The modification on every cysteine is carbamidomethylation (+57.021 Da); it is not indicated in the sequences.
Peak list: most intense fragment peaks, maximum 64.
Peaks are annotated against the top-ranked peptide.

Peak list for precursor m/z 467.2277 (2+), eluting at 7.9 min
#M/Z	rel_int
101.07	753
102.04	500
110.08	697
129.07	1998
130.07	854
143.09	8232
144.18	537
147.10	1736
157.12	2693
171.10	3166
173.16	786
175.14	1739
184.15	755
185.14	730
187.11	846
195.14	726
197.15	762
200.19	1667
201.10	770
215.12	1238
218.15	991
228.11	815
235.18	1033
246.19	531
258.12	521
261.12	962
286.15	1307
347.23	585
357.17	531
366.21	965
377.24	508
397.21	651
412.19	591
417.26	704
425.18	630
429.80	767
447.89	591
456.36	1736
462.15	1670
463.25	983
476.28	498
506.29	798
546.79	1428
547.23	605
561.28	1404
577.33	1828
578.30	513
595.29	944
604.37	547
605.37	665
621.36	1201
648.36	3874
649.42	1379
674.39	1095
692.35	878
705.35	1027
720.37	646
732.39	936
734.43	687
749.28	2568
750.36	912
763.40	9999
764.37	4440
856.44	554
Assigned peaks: 175.14 y1 +R, 417.26 y3 +LE, 577.33 y4 +C, 648.36 y5 +A, 763.40 y6 +D, 171.10 b2 +AV, 286.15 b3 +D, 357.17 b4 +A, 157.12 y1-H2O, 143.09 a2, 258.12 a3, 578.30 y4 isotope, 649.42 y5 isotope, 764.37 y6 isotope
Matches:
1. AVDACLER [98%]
Modified residues: only the fixed ones
Calculated mass: 932.4386 Da
Precursor error: +2.4 ppm
Bond coverage: 5 of 7
Species: Nitrosopumilus maritimus
Residues the ladder does not order: A1-V2, L6-E7

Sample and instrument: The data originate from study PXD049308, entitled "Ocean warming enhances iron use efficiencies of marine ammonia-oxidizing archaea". Sample organism: Nitrosopumilus maritimus SCM1. Sample conditions: strain: SCM1; material: whole cells; medium: trace metal clean medium with 1 mM ammonia. The proteins underwent trypsin digestion. The instrument was Orbitrap Fusion. MS2 resolution: low (0.5 m/z tolerance).